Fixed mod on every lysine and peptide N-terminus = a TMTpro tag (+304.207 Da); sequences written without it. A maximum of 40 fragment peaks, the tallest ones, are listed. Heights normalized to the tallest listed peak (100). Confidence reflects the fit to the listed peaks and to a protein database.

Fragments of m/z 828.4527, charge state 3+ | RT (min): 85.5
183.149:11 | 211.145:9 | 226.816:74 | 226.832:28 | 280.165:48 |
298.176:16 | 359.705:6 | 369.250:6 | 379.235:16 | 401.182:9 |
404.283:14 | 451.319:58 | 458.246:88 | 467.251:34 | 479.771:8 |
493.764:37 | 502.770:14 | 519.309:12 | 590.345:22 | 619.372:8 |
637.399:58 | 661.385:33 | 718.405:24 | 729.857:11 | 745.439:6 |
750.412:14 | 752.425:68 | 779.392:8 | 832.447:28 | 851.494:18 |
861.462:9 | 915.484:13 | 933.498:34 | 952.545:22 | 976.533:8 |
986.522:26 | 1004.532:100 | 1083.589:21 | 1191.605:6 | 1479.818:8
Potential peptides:
* VDAAGNTAPLSVMTVDWK (0.99)
Modified residues: only the fixed ones; Monoisotopic mass: 2482.3387 Da; Precursor mass error: -1.0 ppm; Share of listed intensity explained: 64%; Bond coverage: 14 of 17; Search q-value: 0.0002; Protein's organism: Bdellovibrio bacteriovorus; Precursor neutral mass: 2482.336 Da
Interpreted peaks: b(8) 1004.53; y(3) 752.43; y(1) 451.32; y(2) 637.40; int. PLS-H2O 280.17; b(7) 933.50; b(4) 661.39; b(6) 832.45; b(8)-H2O 986.52; b(5) 718.41; b(3) 590.35; y(5) 952.55; y(6) 1083.59; y(4) 851.49; int. PLS 298.18; b(1) 404.28; b(7)-H2O 915.48; b(2) 519.31; int. PL-CO 183.15; int. VDW 401.18; int. PL 211.15; a(8) 976.53; y(10) 1479.82

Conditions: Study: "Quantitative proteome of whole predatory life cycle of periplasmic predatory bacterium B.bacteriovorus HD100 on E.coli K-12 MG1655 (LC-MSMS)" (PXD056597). This one is from Bdellovibrio bacteriovorus HD100. Sample details: strain: HD100 and K-12 MG1655; material: cell pellet; genotype: wild type; medium: Ca/HEPES buffer. Digestion was done with trypsin. Note that the instrument was Orbitrap Fusion Lumos.